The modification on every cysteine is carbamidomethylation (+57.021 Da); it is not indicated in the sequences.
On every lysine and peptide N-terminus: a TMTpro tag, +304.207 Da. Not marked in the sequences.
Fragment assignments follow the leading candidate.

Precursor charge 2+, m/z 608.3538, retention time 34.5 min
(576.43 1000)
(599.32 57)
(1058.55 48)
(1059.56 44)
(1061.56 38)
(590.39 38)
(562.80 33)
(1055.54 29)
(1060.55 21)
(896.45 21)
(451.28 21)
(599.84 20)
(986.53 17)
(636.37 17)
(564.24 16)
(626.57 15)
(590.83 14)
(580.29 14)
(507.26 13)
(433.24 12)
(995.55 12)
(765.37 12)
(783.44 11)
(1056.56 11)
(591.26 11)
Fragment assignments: 451.28 = y(1), 580.29 = b(3), 599.32 = precursor-H2O++
Proposed peptide: GAM(ox)GGAK
Confidence: highly likely, 90%
Alternatives: nothing close
Modifications: oxidation on M3
Chemical formula: C39[13C]14H92N10[15N]4O15S
Mass error: -0.7 ppm
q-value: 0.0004
Protein match: CsbD-like domain-containing protein (KY5_3369, A0A291QA62)
Protein's organism: Streptomyces formicae
Residues the ladder does not order: G1-M3, G4-A6

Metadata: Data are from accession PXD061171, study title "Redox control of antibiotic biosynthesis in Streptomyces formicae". The sample originates from Streptomyces formicae. Proteolysis was carried out with trypsin. The mass spectrometer used was Orbitrap Eclipse, with CID as the fragmentation method. Fragment m/z values are accurate only to about 0.5.